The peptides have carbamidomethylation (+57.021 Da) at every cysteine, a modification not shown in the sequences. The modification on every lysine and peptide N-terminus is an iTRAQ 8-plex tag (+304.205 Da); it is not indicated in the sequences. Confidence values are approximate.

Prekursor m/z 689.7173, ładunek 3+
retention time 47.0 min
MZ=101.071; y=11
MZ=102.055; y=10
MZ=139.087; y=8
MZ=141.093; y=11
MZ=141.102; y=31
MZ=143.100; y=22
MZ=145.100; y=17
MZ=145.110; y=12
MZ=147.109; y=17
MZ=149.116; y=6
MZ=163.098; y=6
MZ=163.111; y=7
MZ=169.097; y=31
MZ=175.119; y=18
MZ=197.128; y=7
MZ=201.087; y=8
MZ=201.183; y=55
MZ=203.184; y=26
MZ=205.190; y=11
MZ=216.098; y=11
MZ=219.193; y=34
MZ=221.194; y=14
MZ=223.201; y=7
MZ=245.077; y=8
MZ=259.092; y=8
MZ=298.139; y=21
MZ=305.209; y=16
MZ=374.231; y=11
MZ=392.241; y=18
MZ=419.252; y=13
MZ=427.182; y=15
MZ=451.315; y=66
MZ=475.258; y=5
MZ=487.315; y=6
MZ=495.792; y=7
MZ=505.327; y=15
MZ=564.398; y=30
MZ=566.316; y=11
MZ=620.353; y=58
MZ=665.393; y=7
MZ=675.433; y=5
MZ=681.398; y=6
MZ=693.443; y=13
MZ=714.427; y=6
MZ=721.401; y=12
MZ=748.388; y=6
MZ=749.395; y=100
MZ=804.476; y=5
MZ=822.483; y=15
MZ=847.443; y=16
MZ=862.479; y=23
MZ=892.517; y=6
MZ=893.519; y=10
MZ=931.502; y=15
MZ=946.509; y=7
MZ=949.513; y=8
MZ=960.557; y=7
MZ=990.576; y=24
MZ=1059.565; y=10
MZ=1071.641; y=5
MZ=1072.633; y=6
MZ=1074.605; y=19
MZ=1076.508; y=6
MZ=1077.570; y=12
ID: SLDEISQPAQ[+0.9840]ELK
ID confidence: 0.99
Precursor error: -2.7 ppm; Matched intensity: 60%; Bond coverage: 12 of 12; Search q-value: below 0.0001; Taxon: Homo sapiens; Neutral mass: 2066.130 Da
Ion assignments: 451.315 = y1 | 564.398 = y2 | 693.443 = y3 | 822.483 = y4 | 893.519 = y5 | 990.576 = y6 | 495.792 = y6^2 | 392.241 = b1 | 505.327 = b2 | 620.353 = b3 | 749.395 = b4 | 862.479 = b5 | 949.513 = b6 | 1077.570 = b7 | 675.433 = y3-H2O | 804.476 = y4-H2O | 487.315 = b2-H2O | 931.502 = b6-H2O | 1059.565 = b7-H2O | 721.401 = a4 | 141.102 = internal PA-CO | 169.097 = internal PA | 201.087 = internal AQ[+0.9840] | 216.098 = internal SQ | 245.077 = internal DE | 259.092 = internal Q[+0.9840]E | 298.139 = internal PAQ[+0.9840] | 427.182 = internal PAQ[+0.9840]E | 101.071 = imm Q | 102.055 = imm E | 305.209 = tag ion

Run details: The sample derives from Homo sapiens. Protein digestion was performed with trypsin. Instrument of acquisition: Q Exactive.